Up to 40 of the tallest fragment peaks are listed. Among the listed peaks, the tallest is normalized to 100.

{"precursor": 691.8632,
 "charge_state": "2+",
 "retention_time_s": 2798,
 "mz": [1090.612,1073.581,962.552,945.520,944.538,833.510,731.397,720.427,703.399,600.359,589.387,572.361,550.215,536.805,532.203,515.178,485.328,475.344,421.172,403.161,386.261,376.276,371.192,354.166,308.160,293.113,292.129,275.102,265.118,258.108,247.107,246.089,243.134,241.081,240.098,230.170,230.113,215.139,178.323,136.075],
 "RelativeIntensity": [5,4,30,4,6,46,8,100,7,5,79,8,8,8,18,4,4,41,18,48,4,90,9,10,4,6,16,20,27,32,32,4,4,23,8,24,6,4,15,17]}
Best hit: EYQELMNVK[+229.1629]
Match confidence: very high, 99%
Alternatives: nothing close
Mods: a TMT 6/10/11-plex tag on K9
Formula: C58[13C]4H100N13[15N]O19S
Calculated mass: 1381.7114 Da
Precursor mass error: +0.3 ppm
Share of listed intensity explained: 87%
Bonds covered: 7 of 8
Ion assignments:
m/z 720.427: y4
m/z 376.276: y1
m/z 589.387: y3
m/z 403.161: b3-H2O
m/z 833.510: y5
m/z 475.344: y2
m/z 258.108: int QE
m/z 962.552: y6
m/z 265.118: a2
m/z 230.170: whole tag
m/z 275.102: b2-H2O
m/z 532.203: b4-H2O
m/z 421.172: b3
m/z 136.075: Imm-Y
m/z 292.129: int YQ
m/z 371.192: int QEL
m/z 572.361: y3-NH3
m/z 240.098: int QE-H2O
m/z 536.805: y7-H2O²⁺
m/z 550.215: b4
m/z 703.399: y4-NH3
m/z 230.113: int QE-CO
m/z 944.538: y6-H2O
m/z 293.113: b2
m/z 1090.612: y7
m/z 243.134: int EL
m/z 1073.581: y7-NH3
m/z 215.139: int EL-CO
m/z 945.520: y6-NH3
m/z 246.089: int MN

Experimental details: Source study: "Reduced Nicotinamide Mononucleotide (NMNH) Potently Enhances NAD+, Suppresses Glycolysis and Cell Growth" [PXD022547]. The sample originates from Homo sapiens. Conditions of this sample: material: cultured cells. Digestion was done with trypsin. Acquisition details: instrument Orbitrap Fusion Lumos, fragmentation HCD.